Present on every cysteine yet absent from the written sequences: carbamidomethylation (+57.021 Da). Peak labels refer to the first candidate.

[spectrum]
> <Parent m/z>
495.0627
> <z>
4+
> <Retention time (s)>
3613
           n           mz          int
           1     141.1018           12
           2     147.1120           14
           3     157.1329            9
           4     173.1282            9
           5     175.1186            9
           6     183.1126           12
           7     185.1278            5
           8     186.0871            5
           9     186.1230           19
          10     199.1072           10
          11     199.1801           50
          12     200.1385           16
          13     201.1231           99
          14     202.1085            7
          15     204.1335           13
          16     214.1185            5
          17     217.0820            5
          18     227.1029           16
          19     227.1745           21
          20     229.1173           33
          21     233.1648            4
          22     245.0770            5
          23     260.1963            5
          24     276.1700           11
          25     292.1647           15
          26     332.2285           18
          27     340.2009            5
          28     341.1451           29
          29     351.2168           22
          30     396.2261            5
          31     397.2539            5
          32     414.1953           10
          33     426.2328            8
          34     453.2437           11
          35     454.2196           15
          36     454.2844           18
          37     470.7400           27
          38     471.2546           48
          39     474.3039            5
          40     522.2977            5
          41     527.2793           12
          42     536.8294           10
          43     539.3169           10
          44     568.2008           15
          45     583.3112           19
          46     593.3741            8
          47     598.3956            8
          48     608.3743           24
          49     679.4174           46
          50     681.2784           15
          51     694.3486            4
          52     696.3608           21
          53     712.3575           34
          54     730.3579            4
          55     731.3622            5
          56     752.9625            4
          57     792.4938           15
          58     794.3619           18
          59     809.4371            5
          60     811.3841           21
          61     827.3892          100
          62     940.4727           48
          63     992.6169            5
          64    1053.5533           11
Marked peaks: 147.11 is y1 +K | 204.13 is y2 +G | 332.23 is y3 +K | 608.37 is y5 +LY | 679.42 is y6 +A | 792.49 is y7 +L | 992.62 is y9 +SL | 276.17 is b2 +FK | 474.30 is b4 +VV | 536.83 is b10^2 | 593.37 is b11^2 +L | 186.12 is y2-H2O
Potential peptides:
1. FKVVKVANVSLLALYKGK, 99%
Chemical formula: C95H161N23O22; Theoretical neutral mass: 1976.2187 Da; Mass error: +1.5 ppm; Explained intensity: 17%; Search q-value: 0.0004; Source protein: Small ribosomal subunit protein uS12 (Rps23, P62267); Species: Mus musculus; Order taken from the database: F1-K2, K5-V9, L14-Y15

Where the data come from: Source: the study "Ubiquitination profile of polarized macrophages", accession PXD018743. Sampled organism(s): Mus musculus. Recorded for this sample: material: macrophages; treatment: lipopolysaccharide; extract: K-ε-GG ubiquitin remnant peptide enrichment. Protein cleavage by trypsin. The mass spectrometer used was Q Exactive, with HCD as the fragmentation method.